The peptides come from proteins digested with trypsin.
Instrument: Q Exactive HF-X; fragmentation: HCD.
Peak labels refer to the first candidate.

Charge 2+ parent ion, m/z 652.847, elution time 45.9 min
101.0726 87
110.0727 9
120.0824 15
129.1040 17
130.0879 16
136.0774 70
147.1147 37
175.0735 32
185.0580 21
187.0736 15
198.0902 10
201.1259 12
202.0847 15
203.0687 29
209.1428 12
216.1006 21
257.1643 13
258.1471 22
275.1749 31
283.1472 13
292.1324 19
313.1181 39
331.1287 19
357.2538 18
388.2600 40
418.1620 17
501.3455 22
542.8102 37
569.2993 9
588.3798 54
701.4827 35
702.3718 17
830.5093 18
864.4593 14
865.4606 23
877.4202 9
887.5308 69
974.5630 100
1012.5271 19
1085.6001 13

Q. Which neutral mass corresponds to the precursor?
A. 1303.679 Da; that is (m/z − 1.00728) times 2.

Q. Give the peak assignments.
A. 147.1147 is y1 +K | 275.1749 is y2 +Q | 388.2600 is y3 +L | 501.3455 is y4 +L | 588.3798 is y5 +S | 830.5093 is y7 +EL | 887.5308 is y8 +G | 974.5630 is y9 +S | 203.0687 is b2 +DS | 331.1287 is b3 +Q | 418.1620 is b4 +S | 129.1040 is y1-H2O | 130.0879 is y1-NH3 | 257.1643 is y2-H2O | 258.1471 is y2-NH3 | 1085.6001 is y10-NH3 | 542.8102 is y10-H2O²⁺ | 185.0580 is b2-H2O | 313.1181 is b3-H2O | 175.0735 is a2 | 187.0736 is internal GE | 198.0902 is internal SQ-H2O | 201.1259 is internal LS | 216.1006 is internal SQ | 101.0726 is imm Q

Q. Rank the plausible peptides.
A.
  DSQSGELSLLQK - 99%